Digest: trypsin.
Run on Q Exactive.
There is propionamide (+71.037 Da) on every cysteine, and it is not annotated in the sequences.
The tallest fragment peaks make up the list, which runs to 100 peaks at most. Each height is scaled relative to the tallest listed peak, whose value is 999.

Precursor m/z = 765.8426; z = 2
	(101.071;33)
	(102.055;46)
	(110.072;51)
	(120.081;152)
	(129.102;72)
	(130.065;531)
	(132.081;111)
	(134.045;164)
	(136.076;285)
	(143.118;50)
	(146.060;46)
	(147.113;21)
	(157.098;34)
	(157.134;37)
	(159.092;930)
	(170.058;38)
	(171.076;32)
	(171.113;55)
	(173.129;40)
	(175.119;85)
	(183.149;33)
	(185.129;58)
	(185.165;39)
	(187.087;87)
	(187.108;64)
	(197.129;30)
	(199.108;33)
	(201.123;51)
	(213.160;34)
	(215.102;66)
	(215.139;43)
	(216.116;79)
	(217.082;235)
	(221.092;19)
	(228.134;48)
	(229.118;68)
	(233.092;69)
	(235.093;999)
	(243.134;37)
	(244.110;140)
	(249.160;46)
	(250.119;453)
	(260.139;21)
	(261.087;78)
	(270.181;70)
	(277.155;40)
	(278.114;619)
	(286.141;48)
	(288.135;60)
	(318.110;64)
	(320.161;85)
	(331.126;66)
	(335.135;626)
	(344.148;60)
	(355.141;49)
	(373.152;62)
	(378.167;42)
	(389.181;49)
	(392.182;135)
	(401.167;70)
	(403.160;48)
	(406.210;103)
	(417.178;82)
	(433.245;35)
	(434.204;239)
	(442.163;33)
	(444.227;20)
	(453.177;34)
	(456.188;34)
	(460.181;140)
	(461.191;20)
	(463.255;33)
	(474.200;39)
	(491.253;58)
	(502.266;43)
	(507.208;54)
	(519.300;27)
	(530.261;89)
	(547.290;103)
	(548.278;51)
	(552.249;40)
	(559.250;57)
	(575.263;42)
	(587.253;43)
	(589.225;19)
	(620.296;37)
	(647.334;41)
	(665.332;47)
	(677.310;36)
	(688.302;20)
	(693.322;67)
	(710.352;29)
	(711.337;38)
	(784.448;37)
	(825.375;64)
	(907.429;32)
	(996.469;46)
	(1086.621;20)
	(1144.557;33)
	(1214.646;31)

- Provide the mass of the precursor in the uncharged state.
  1529.671 Da [(m/z − 1.00728) × 2].

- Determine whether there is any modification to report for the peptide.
  No modifications to list.

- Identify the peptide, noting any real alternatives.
  NYGVLYDVEGWTD - 0.99

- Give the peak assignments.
  E immonium = 102.055, int GV-CO = 129.102, y1+ = 134.045, Y immonium = 136.076, int GV = 157.098, W immonium = 159.092, int VL-CO = 185.165, int DV-CO = 187.108, int VE-CO = 201.123, int VL = 213.160, int DV = 215.102, y2-H2O+ = 217.082, int YG = 221.092, int VE = 229.118, y2+ = 235.093, int GW = 244.110, int LY-CO = 249.160, a2+ = 250.119, int WT-CO = 260.139, b2-NH3+ = 261.087, int GVL = 270.181, int LY = 277.155, b2+ = 278.114, int VEG = 286.141, int WT = 288.135, b3-NH3+ = 318.110, int YGV = 320.161, b3+ = 335.135, int DVE = 344.148, int EGW-H2O = 355.141, int EGW = 373.152, int YDV = 378.167, int LYD = 392.182, int DVEG = 401.167, y3-H2O+ = 403.160, a4+ = 406.210, b4-NH3+ = 417.178, int YGVL = 433.245, b4+ = 434.204, y4-H2O+ = 460.181, int EGWT = 474.200, int VLYD = 491.253, int YDVE = 507.208, b5-NH3+ = 530.261, b5+ = 547.290, y5-H2O+ = 589.225, b6-NH3+ = 693.322, b6+ = 710.352, b7+ = 825.375, b8-NH3+ = 907.429